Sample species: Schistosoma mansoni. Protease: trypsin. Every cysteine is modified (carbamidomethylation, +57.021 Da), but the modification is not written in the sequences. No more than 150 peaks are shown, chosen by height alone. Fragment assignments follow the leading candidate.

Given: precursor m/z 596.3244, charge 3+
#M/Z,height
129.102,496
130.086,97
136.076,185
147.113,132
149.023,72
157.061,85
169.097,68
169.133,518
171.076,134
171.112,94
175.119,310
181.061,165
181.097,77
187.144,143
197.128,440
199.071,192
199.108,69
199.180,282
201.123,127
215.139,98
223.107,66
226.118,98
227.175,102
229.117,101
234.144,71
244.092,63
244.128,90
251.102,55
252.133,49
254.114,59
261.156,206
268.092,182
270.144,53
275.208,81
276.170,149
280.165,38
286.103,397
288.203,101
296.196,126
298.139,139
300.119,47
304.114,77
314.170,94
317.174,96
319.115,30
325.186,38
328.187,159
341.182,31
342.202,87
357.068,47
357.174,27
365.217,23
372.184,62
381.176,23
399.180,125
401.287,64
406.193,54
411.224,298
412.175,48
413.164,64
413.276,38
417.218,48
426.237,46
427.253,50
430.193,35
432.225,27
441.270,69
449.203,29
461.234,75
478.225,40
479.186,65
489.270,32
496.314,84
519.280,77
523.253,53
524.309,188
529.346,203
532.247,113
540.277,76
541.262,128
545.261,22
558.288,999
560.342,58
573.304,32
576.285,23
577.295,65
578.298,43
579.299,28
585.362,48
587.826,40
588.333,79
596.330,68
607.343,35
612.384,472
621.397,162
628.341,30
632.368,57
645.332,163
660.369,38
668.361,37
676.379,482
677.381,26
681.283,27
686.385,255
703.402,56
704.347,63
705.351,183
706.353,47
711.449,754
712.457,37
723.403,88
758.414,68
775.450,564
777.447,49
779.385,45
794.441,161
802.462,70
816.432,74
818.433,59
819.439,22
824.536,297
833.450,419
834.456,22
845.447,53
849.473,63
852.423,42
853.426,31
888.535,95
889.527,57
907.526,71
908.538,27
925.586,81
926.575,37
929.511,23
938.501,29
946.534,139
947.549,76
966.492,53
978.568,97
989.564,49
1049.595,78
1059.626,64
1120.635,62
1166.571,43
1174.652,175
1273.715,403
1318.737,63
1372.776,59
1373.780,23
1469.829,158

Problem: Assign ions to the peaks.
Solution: 147.113 [y1 +K], 261.156 [y2 +N], 461.234 [y4 +AE], 558.288 [y5 +P], 686.385 [y6 +K], 833.450 [y7 +F], 946.534 [y8 +I], 1059.626 [y9 +L], 1174.652 [y10 +D], 587.826 [y10++], 1273.715 [y11 +V], 1372.776 [y12 +V], 1469.829 [y13 +P], 129.102 [y1-H2O], 130.086 [y1-NH3], 244.128 [y2-NH3], 372.184 [y3-H2O], 540.277 [y5-H2O], 541.262 [y5-NH3], 816.432 [y7-NH3], 929.511 [y8-NH3], 199.071 [b2-H2O], 300.119 [b3-H2O], 296.196 [internal PVV], 298.139 [internal PAE], 314.170 [internal VVD], 328.187 [internal VDL], 342.202 [internal DLI], 411.224 [internal PVVD], 426.237 [internal KPAE], 427.253 [internal VVDL], 441.270 [internal VDLI], 489.270 [internal DLIF], 524.309 [internal PVVDL], 834.456 [y7 isotope], 1373.780 [y12 isotope]

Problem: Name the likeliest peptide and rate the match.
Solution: ESTPVVDLIFKPAENK (near certain, 99%)

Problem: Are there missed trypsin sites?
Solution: There are none.